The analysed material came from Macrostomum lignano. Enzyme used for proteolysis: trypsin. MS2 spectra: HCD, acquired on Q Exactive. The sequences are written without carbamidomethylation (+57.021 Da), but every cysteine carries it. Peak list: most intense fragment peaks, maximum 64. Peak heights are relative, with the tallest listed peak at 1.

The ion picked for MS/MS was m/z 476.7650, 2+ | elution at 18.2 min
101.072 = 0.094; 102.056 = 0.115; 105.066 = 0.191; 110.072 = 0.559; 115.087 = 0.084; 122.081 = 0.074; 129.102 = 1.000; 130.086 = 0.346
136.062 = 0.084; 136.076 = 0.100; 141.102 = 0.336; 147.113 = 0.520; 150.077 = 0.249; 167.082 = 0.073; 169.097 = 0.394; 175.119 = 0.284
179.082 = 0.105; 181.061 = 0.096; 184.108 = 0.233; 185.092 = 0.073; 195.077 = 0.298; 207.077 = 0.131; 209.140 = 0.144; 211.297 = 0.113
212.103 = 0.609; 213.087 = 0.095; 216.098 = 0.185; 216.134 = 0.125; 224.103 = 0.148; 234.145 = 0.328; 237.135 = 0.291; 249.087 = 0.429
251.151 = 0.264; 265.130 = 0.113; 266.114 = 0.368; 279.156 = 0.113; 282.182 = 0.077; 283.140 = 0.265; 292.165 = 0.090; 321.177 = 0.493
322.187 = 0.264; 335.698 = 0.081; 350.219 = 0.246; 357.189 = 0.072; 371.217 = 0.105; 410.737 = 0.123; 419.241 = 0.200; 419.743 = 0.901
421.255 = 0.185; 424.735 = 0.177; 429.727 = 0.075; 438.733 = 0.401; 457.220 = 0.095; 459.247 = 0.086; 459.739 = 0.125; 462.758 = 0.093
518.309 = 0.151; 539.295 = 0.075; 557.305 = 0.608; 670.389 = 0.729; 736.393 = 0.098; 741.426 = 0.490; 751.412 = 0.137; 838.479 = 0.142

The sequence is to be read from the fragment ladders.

With m/z 476.7650 and charge 2+, the precursor has a neutral mass of 951.515 Da.

y series (read from the C-terminus; start 19.018, water plus a proton):
y1 147.113: +128.095 = K
y2 234.145: +87.032 = S
y3 321.177: +87.032 = S
y5 557.305: +236.128 = tentatively H + V, order unknown
y6 670.389: +113.084 = L/I
y7 741.426: +71.037 = A
y8 838.479: +97.053 = P
The whole peptide (MH+) lies 114.04 above the last y ion, matching N

Reading the b ions from the N-terminus, with a proton (1.007) as the start:
b2 212.103: +211.096 = tentatively N + P, order unknown
b3 283.140: +71.037 = A

So far the sequence reads NPAL<gap 236.128>SSK, with masses in place of the unread parts. Any L could be I.

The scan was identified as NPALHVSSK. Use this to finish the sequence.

236.128: HV, 236.127 by calculation
The whole peptide comes to 951.514 Da, against 951.515 measured.

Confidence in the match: 0.99
Peak labels: 129.102 -> y_1-H2O | 419.743 -> y_8++ | 670.389 -> y_6 | 212.103 -> b_2 | 557.305 -> y_5 | 110.072 -> immonium H | 147.113 -> y_1 | 321.177 -> y_3 | 741.426 -> y_7 | 169.097 -> int. PA | 266.114 -> b_3-NH3 | 130.086 -> y_1-NH3 | 141.102 -> int. PA-CO | 234.145 -> y_2 | 195.077 -> b_2-NH3 | 237.135 -> int. HV | 283.140 -> b_3 | 251.151 -> int. LH | 322.187 -> int. ALH | 350.219 -> int. LHV | 184.108 -> a_2 | 419.241 -> int. PALH | 421.255 -> int. ALHV | 518.309 -> int. PALHV | 209.140 -> int. HV-CO | 838.479 -> y_8 | 216.134 -> y_2-H2O | 410.737 -> y_8-H2O++ | 279.156 -> y_5++ | 265.130 -> b_3-H2O | 371.217 -> y_7++ | 335.698 -> y_6++ | 282.182 -> int. PAL | 539.295 -> y_5-H2O